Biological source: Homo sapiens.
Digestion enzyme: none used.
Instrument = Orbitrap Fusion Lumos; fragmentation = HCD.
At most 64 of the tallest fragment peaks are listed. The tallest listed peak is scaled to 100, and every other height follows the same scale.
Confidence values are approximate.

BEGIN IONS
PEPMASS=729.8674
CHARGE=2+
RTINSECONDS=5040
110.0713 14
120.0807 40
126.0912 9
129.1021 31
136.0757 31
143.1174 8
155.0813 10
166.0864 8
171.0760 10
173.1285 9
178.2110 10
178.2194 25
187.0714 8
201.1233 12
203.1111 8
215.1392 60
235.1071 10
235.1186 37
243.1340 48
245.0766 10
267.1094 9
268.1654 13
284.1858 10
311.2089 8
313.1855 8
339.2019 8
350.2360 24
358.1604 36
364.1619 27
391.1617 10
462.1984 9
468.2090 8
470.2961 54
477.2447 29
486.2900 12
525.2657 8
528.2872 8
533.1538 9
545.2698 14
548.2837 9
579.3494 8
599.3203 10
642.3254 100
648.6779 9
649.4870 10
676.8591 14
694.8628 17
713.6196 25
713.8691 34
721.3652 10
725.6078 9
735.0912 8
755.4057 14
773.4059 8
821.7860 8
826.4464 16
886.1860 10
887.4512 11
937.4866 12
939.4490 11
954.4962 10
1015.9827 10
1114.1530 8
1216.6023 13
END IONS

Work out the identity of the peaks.
166.09  y(1) +F
545.27  y(4) +HEL
642.33  y(5) +P
755.41  y(6) +L
826.45  y(7) +A
954.50  y(8) +Q
1216.60  y(10) +DF
243.13  b(2) +LE
358.16  b(3) +D
937.49  y(8)-NH3
215.14  a(2)
313.19  internal QAL
364.16  internal PHE
391.16  internal DFQ
462.20  internal DFQA
477.24  internal LPHE
110.07  H immonium
120.08  F immonium

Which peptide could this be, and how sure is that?
LEDFQALPHELF
How sure: confident

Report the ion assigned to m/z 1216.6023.
m/z 1216.6023 represents y(10), namely the last 10 residues (DFQALPHELF), charge 1+.